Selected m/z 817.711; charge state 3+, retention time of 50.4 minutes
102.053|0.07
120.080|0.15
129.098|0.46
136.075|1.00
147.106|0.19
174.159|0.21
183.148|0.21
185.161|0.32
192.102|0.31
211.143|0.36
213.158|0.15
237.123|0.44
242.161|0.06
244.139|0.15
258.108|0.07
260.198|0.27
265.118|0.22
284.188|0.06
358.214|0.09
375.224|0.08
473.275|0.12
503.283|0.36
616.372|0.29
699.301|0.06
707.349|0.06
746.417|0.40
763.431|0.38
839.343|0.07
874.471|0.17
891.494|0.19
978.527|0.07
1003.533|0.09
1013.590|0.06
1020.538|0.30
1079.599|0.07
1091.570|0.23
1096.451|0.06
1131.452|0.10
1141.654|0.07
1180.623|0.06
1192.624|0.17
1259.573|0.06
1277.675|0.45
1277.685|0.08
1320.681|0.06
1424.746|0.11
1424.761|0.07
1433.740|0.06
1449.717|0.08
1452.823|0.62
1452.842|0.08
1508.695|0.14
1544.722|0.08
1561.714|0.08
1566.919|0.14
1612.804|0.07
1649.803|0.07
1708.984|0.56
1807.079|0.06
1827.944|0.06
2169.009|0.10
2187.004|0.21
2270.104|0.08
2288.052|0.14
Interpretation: YTDDESKYEQTAEQFLGADIK (prob. 99%)
Modified residues: none | Explained intensity: 48% | Observed mass: 2450.111 Da | Order not fixed by the main ion series: D3-E5, S6-K7, G17-A18, I20-K21
Marked peaks: 260.198 -> y2+; 375.224 -> y3+; 503.283 -> y5+; 616.372 -> y6+; 763.431 -> y7+; 891.494 -> y8+; 1020.538 -> y9+; 1091.570 -> y10+; 1192.624 -> y11+; 1320.681 -> y12+; 1449.717 -> y13+; 1612.804 -> y14+; 1827.944 -> y16+; 2187.004 -> y19+; 2288.052 -> y20+; 265.118 -> b2+; 839.343 -> b7+; 1131.452 -> b9+; 1096.451 -> b19++; 746.417 -> y7-NH3+; 874.471 -> y8-NH3+; 2169.009 -> y19-H2O+; 237.123 -> a2+; 258.108 -> internal EQ; 120.080 -> imm F; 136.075 -> imm Y

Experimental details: Cleavage enzyme: trypsin.